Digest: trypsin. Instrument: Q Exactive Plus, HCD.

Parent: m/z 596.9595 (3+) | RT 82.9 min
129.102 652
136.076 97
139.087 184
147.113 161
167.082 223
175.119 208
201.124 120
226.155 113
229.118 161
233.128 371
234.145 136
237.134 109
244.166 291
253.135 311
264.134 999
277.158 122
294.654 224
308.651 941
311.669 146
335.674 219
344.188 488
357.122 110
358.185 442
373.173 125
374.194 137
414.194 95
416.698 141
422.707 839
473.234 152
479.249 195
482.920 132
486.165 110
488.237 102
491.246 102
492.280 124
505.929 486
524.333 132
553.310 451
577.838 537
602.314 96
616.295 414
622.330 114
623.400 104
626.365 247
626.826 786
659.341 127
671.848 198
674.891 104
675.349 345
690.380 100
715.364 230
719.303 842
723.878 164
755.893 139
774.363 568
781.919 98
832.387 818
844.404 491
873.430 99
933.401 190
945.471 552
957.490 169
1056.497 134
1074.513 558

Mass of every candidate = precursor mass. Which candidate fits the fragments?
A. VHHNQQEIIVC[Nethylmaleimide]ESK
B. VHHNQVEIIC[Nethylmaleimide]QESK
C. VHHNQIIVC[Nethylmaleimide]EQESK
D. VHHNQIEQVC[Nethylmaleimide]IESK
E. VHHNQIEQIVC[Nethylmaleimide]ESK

B, namely VHHNQVEIIC[Nethylmaleimide]QESK.

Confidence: high, 99%
Marked peaks: 129.10 [y1-H2O]; 147.11 [y1]; 201.12 [VE-CO internal]; 229.12 [VE internal]; 234.15 [y2]; 237.13 [b2]; 308.65 [b5^2]; 357.12 [C[Nethylmaleimide]Q internal]; 358.19 [b6^2]; 374.19 [b3]; 414.19 [b7-NH3^2]; 416.70 [y6^2]; 422.71 [b7^2]; 473.23 [y4-H2O]; 479.25 [b8^2]; 486.17 [C[Nethylmaleimide]QE internal]; 488.24 [b4]; 491.25 [y4]; 616.30 [b5]; 715.36 [b6]; 719.30 [y5]; 832.39 [y6]; 844.40 [b7]; 945.47 [y7]; 957.49 [b8]; 1056.50 [y8-H2O]; 1074.51 [y8]